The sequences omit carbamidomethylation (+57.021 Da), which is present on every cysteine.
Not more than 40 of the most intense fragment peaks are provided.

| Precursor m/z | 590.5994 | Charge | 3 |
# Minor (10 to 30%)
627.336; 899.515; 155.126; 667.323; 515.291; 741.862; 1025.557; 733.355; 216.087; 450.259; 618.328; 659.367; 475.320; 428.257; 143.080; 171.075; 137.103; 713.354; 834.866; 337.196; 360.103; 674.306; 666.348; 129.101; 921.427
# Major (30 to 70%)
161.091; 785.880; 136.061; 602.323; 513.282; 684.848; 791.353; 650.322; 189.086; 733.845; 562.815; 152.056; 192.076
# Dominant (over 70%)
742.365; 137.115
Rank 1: TSDDEVGS(+79.97)PK(+8.01)EESR(+10.01)K(+8.01)
Match probability: 0.99
Modified residues: phosphorylation on S8, a heavy SILAC label on K10, a heavy SILAC label on R14 and a heavy SILAC label on K15
Matched intensity: 61%
Protein match: Aftiphilin (AFTPH, Q6ULP2)
Species: Homo sapiens
Order not shown by the fragments: D4-S8, P9-K10, E11-R14
Fragment ions:
137.115	y1-H2O
155.126	y1
161.091	a2
171.075	b2-H2O
189.086	b2
360.103	int DDE
450.259	y7++
513.282	y9-H3PO4++
562.815	y10-H3PO4++
627.336	y11-H3PO4++
666.348	y5
667.323	y11-H2O++
684.848	y12-H3PO4++
733.845	y12++
742.365	y13-H3PO4++
785.880	y14-H3PO4++
791.353	y13++
834.866	y14++
899.515	y7
1025.557	y9-H3PO4

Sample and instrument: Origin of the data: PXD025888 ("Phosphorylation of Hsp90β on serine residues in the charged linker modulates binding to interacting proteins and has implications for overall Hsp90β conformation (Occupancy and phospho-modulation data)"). Sample organism: Homo sapiens. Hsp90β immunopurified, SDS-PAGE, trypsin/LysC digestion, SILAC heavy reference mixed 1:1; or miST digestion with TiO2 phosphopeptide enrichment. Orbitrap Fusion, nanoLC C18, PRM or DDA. Instrument for these spectra: Orbitrap Fusion.